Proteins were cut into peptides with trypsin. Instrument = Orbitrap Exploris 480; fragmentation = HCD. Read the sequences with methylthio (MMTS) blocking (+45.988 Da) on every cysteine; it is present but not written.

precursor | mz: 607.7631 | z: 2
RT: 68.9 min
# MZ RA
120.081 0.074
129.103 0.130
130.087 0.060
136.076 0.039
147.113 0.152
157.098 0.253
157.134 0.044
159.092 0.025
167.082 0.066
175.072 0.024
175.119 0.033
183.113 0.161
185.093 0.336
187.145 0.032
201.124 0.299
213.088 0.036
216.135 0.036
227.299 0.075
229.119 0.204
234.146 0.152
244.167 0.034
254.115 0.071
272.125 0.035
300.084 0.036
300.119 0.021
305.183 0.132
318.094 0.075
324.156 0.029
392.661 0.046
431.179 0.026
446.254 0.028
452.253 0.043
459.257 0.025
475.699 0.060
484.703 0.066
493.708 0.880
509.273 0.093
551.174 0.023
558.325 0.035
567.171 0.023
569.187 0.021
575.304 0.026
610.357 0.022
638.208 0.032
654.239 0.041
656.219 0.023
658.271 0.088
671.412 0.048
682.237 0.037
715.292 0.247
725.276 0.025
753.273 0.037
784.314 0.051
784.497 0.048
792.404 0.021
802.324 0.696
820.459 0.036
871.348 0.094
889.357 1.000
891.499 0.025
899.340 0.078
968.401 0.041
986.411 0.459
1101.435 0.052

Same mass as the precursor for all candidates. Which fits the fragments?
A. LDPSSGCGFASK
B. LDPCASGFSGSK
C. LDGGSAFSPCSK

Answer A: LDPSSGCGFASK.

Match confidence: very strong
Fragment assignments:
m/z 120.081: imm(F)
m/z 129.103: y1-H2O
m/z 130.087: y1-NH3
m/z 147.113: y1
m/z 157.098: int. PS-CO
m/z 167.082: int. PS-H2O
m/z 175.072: int. SS
m/z 185.093: int. PS
m/z 201.124: a2
m/z 213.088: int. DP
m/z 216.135: y2-H2O
m/z 229.119: b2
m/z 234.146: y2
m/z 254.115: int. PSS-H2O
m/z 272.125: int. PSS
m/z 300.119: int. DPS
m/z 305.183: y3
m/z 392.661: y8-H2O 2+
m/z 452.253: y4
m/z 484.703: y10-H2O 2+
m/z 493.708: y10 2+
m/z 509.273: y5
m/z 658.271: y6
m/z 715.292: y7
m/z 784.314: y8-H2O
m/z 802.324: y8
m/z 871.348: y9-H2O
m/z 889.357: y9
m/z 968.401: y10-H2O
m/z 986.411: y10
m/z 1101.435: y11